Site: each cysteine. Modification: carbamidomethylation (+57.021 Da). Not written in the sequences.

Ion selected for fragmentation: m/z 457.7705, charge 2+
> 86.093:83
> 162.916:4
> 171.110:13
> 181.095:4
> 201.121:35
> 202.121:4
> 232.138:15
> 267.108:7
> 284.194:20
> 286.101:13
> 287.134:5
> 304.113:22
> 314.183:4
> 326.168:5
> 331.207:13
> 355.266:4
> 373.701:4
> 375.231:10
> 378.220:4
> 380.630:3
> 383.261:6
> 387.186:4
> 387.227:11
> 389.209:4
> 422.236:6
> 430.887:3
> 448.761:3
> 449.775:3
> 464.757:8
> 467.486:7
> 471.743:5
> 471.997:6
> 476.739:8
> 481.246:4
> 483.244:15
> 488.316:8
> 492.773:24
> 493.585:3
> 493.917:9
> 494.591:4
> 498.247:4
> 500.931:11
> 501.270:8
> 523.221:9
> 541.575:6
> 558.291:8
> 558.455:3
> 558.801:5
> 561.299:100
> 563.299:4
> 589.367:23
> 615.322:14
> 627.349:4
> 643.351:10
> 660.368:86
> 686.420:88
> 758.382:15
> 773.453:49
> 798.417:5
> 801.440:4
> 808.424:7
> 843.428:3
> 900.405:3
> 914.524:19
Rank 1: IDPTISIR
Chance of being right: 0.98
Chemical formula: C40H71N11O13
Calculated monoisotopic mass: 913.5233 Da
Precursor error: +3.5 ppm
Matched intensity: 31%
Bond coverage: 5 of 7
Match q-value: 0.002
Precursor neutral mass: 913.526 Da
Order taken from the database: S6-R8
Peak identities:
86.093  imm. L/I
201.121  a2
326.168  b3
375.231  y3
448.761  precursor-H2O²⁺
488.316  y4
589.367  y5
686.420  y6
801.440  y7
914.524  precursor

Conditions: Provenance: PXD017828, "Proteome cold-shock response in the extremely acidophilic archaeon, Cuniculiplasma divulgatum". Sampled organism(s): Cuniculiplasma divulgatum. Recorded for this sample: strain: S5 (JCM 30642T); material: cells; medium: modified DSMZ medium 88. Protein cleavage by trypsin.